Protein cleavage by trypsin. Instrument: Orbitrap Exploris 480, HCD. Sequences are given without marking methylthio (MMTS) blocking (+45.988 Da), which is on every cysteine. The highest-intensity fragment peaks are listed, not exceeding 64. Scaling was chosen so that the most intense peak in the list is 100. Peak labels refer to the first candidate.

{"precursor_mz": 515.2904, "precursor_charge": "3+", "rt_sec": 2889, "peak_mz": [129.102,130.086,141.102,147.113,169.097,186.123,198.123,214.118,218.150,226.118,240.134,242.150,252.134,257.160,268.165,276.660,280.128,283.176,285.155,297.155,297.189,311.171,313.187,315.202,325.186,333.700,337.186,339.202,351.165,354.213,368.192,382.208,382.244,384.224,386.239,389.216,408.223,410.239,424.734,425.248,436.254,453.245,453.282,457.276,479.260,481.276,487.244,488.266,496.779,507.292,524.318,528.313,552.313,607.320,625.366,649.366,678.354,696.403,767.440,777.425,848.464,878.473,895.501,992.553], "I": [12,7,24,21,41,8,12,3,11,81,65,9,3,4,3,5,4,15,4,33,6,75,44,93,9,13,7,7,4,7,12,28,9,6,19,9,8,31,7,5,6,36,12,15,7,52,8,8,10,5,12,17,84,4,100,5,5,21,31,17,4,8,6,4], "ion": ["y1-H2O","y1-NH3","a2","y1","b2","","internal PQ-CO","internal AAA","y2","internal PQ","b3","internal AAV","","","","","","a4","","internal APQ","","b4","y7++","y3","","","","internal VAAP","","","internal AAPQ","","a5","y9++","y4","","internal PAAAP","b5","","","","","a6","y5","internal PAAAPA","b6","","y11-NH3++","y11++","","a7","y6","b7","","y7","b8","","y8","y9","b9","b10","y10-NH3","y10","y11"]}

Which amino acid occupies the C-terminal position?
That is lysine (K).

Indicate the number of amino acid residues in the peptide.
The peptide has 18 residues.

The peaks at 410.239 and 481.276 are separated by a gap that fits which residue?
Gap: 71.037 | Match: alanine (A) | Residue mass: 71.037

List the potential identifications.
PAAAVAAPQAAPAAAPAK (prob. 0.99)

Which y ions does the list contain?
y1, y2, y3, y4, y5, y6, y7, y8, y9, y10 and y11.